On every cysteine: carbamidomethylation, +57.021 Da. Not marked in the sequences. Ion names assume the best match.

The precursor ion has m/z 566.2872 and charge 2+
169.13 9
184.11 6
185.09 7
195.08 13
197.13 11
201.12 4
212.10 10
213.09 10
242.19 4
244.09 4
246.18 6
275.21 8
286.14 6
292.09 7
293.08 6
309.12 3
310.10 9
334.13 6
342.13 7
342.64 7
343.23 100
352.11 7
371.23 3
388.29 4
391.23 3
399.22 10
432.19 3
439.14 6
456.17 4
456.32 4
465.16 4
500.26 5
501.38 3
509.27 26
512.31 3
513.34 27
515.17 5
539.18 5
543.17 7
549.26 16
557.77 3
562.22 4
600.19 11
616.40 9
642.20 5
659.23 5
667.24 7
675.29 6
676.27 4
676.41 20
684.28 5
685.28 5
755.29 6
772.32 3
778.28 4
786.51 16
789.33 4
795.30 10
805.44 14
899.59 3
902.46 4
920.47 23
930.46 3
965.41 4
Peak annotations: y(3) = 343.23, y(5) = 513.34, y(9) 2+ = 509.27, y(8) = 920.47, y(6) = 676.41, y(7) = 805.44, b(2)-NH3 = 195.08, int PV = 197.13, int PD = 213.09, b(2) = 212.10, b(3)-NH3 = 310.10, int PV-CO = 169.13, int PDE = 342.13, int PD-CO = 185.09, a(2) = 184.11, y(2) = 246.18, b(4)-NH3 = 439.14, int PDEYGI = 675.29, b(6)-NH3 = 659.23, y(9)-H2O 2+ = 500.26, b(7) = 789.33, y(8)-H2O = 902.46, y(4) = 456.32, int DEYG = 465.16, int PDEYG = 562.22, b(4) = 456.17, parent-NH3 2+ = 557.77, b(3)-H2O = 309.12
Ranking:
#1 NPDEYGIPVK (prob. 99%)
Modifications: none | Formula: C51H78N12O17 | Error: -0.8 ppm | Bonds covered: 8 of 9 | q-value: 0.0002 | Protein match: 3-oxoacyl-[acyl-carrier-protein] synthase 2 (fabF, O67612) | Peptide ends: one end was not made by the enzyme | Order not fixed by the main ion series: V9-K10

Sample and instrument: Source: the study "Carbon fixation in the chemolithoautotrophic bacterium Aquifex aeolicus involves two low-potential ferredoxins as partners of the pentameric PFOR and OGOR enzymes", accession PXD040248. Taxon: Aquifex aeolicus. Experimental condition: strain: VF5; material: cells; medium: SME mineral medium with thiosulfate under H2/CO2; time: late exponential phase; extract: total protein extract (5% SDS), S-Trap digestion. Digested with trypsin. Setup: Q Exactive, HCD.